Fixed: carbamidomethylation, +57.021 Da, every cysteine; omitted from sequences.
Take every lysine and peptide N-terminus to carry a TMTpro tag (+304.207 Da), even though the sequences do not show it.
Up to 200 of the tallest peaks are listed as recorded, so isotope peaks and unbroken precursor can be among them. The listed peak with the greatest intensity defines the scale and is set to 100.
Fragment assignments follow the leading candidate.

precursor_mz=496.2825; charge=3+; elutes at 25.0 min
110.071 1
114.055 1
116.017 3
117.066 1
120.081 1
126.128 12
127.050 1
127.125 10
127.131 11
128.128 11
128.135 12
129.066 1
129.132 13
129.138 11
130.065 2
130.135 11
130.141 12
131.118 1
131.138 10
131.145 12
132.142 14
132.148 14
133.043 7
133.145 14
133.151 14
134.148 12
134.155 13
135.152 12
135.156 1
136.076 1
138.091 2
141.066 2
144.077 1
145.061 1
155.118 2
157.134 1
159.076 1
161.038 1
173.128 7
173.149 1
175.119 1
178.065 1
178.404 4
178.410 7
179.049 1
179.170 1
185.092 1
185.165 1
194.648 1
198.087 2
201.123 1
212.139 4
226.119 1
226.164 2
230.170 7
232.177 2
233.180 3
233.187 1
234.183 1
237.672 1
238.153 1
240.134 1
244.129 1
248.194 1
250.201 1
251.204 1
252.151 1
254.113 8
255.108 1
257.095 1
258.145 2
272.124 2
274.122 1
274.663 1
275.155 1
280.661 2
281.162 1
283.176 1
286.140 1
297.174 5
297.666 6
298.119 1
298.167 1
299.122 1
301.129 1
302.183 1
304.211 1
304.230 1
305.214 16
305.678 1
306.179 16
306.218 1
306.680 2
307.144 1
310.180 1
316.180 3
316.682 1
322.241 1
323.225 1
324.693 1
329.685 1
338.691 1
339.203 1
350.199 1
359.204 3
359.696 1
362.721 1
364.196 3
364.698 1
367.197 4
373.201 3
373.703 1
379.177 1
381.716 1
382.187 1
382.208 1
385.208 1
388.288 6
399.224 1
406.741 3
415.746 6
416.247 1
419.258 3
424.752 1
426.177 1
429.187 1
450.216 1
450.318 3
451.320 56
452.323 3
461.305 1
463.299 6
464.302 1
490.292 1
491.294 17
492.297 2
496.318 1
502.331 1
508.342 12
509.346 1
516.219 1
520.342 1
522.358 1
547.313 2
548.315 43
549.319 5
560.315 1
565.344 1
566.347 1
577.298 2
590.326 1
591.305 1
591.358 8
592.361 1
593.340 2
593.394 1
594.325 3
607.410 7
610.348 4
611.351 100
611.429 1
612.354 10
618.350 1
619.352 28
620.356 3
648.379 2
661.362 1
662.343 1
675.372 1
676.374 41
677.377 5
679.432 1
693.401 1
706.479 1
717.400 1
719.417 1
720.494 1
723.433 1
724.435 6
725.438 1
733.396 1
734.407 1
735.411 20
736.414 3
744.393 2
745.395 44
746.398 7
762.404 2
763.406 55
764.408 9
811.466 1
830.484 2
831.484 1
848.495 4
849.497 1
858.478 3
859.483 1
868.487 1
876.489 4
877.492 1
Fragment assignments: 451.320 y1 | 226.164 y1(2+) | 611.351 y2 | 306.179 y2(2+) | 724.435 y3 | 362.721 y3(2+) | 811.466 y4 | 868.487 y5 | 491.294 b1 | 548.315 b2 | 619.352 b3 | 676.374 b4 | 763.406 b5 | 876.489 b6 | 593.340 y2-H2O | 594.325 y2-NH3 | 297.666 y2-NH3(2+) | 745.395 b5-H2O | 858.478 b6-H2O | 463.299 a1 | 591.358 a3 | 648.379 a4 | 735.411 a5 | 848.495 a6 | 117.066 int GS-CO | 127.050 int GS-H2O | 129.066 int GA | 145.061 int GS | 173.128 int SI-CO | 201.123 int SI | 240.134 int GSI-H2O | 258.145 int GSI | 274.122 int IC | 133.043 immonium C(cam) | 305.214 cleaved tag | 126.128 tag reporter | 127.125 tag reporter | 127.131 tag reporter | 128.128 tag reporter | 128.135 tag reporter | 129.132 tag reporter | 129.138 tag reporter | 130.135 tag reporter | 130.141 tag reporter | 131.138 tag reporter | 131.145 tag reporter | 132.142 tag reporter | 132.148 tag reporter | 133.145 tag reporter | 133.151 tag reporter | 134.148 tag reporter | 134.155 tag reporter | 135.152 tag reporter | 135.156 tag reporter | 298.167 y2-NH3(2+) isotope | 306.218 cleaved tag isotope | 306.680 y2(2+) isotope | 452.323 y1 isotope | 464.302 a1 isotope | 492.297 b1 isotope | 549.319 b2 isotope | 592.361 a3 isotope | 612.354 y2 isotope | 620.356 b3 isotope | 677.377 b4 isotope | 725.438 y3 isotope | 736.414 a5 isotope | 746.398 b5-H2O isotope | 764.408 b5 isotope | 849.497 a6 isotope | 859.483 b6-H2O isotope | 877.492 b6 isotope
Candidate sequences:
* WGAGSICK 0.99
Chemical formula: C54[13C]14H109N13[15N]4O17S
Intensity explained: 80%
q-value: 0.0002
From protein: Plasma alpha-L-fucosidase (FUCA2, Q9BTY2)
Order not fixed by the main ion series: none

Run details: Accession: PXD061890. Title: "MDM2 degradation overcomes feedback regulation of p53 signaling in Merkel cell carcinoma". Sample species: Homo sapiens. Proteins were digested with trypsin. Fragment spectra were generated by HCD and measured on Orbitrap Fusion Lumos.